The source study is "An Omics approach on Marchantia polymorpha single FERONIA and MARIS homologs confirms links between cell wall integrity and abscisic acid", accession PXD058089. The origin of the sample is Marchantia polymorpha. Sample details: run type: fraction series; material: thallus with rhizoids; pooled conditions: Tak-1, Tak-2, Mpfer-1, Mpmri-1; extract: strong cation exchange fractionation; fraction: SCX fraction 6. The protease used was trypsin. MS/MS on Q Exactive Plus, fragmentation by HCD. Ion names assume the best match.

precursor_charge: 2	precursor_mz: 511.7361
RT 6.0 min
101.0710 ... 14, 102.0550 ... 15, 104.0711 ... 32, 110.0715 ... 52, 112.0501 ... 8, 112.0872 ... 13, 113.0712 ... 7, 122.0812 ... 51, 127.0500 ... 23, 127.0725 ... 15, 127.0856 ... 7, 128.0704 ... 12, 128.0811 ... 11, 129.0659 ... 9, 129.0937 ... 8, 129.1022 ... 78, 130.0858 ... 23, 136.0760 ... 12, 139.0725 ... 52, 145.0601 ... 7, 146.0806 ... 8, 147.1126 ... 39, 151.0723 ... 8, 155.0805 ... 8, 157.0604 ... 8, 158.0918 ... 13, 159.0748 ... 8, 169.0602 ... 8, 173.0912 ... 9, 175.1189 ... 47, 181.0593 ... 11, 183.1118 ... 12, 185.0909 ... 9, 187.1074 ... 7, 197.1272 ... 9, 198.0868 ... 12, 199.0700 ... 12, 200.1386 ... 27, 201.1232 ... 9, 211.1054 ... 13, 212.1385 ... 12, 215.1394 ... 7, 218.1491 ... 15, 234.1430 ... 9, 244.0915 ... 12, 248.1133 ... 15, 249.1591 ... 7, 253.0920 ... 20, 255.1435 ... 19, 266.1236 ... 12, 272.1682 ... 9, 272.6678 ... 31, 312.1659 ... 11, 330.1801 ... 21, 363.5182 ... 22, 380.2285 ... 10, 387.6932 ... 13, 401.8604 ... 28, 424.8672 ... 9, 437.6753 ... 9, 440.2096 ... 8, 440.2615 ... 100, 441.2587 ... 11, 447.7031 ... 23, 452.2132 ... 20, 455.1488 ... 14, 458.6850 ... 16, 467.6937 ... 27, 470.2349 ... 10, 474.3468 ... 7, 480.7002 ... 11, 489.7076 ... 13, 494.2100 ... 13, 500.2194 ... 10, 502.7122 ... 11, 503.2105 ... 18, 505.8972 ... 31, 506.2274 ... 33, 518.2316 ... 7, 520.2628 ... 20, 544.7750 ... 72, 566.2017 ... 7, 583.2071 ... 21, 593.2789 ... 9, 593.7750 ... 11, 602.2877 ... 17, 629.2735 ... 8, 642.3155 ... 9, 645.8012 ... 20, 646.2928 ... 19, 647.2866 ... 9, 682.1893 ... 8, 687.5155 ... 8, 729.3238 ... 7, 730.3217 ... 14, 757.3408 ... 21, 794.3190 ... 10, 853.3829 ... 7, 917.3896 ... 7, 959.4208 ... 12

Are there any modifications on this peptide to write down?
No modification to report.

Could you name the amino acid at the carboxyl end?
The residue is arginine (R).

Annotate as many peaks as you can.
175.1189: y1 +R | 272.1682: y2 +P | 440.2615: y4 +PA | 642.3155: y6 +SD | 757.3408: y7 +D | 447.7031: y8^2 +H | 129.0659: b2 +GA | 266.1236: b3 +H | 583.2071: b6 +DSD | 158.0918: y1-17 | 255.1435: y2-17 | 248.1133: b3-18 | 101.0710: a2 | 503.2105: precursor-17^2 | 455.1488: HDSD internal | 110.0715: immonium H | 112.0872: immonium R-17

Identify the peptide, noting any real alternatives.
GAHDSDPAPR, probability 99%

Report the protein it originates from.
TOG domain-containing protein (Mp_3g24000, A0AAF6B465), residues 725 to 734 (not unique: other genes encoding it, 1).